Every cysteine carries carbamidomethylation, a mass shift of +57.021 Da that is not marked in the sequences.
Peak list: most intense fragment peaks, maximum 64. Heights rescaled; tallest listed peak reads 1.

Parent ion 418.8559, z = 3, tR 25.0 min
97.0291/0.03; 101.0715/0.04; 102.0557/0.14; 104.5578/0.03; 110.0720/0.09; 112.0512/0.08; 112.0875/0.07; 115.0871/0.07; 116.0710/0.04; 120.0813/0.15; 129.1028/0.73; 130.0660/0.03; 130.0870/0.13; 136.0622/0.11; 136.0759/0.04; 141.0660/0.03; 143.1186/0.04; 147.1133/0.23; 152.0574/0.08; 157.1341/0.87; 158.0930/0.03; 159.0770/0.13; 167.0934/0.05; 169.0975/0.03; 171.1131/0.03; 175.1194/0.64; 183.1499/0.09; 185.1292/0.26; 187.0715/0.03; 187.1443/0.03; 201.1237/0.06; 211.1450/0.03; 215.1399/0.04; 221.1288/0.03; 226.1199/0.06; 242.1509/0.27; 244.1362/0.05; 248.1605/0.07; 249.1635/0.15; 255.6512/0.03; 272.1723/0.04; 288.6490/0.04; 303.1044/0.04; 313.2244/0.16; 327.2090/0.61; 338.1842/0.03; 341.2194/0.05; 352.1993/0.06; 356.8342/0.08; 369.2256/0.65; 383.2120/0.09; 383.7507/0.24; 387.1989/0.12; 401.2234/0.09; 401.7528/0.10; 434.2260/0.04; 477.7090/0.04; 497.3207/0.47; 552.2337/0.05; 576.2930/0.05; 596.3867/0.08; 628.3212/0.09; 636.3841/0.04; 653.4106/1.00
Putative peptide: no reliable match
Measured neutral mass: 1253.546 Da

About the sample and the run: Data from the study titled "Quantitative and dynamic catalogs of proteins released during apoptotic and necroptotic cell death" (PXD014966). Sample species: Homo sapiens. Sample details: time: 3 h; method: label-free. Peptides were generated by digestion with trypsin. The fragmentation method was HCD.